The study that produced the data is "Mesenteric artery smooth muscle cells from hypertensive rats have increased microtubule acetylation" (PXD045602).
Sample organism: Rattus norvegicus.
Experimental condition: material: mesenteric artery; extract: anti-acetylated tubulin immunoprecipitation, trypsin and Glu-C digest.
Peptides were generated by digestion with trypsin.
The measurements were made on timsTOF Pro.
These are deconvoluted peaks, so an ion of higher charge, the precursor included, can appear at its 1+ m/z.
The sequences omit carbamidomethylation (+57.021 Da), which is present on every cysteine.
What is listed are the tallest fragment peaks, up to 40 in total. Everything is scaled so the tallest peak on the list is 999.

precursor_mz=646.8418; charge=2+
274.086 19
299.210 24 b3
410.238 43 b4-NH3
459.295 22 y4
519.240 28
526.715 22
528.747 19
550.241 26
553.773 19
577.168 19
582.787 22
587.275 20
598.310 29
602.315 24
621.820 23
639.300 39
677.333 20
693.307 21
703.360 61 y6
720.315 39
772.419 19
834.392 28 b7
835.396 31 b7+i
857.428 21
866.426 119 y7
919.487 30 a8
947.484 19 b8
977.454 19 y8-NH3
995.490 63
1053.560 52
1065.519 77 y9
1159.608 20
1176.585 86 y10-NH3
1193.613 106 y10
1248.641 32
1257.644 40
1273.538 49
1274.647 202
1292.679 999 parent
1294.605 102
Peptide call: VKAQYEDIAQK
Confidence in the match: 99%
Modified residues: none
Precursor mass error: -6.3 ppm
Share of listed intensity explained: 63%
Bond coverage: 7 of 10
Source protein: Keratin, type II cytoskeletal 1 (KRT1, P04264)
Protein positions: 354-364
Neutral mass: 1291.669 Da
Residues whose order the peaks leave open: E6-D7, A9-K11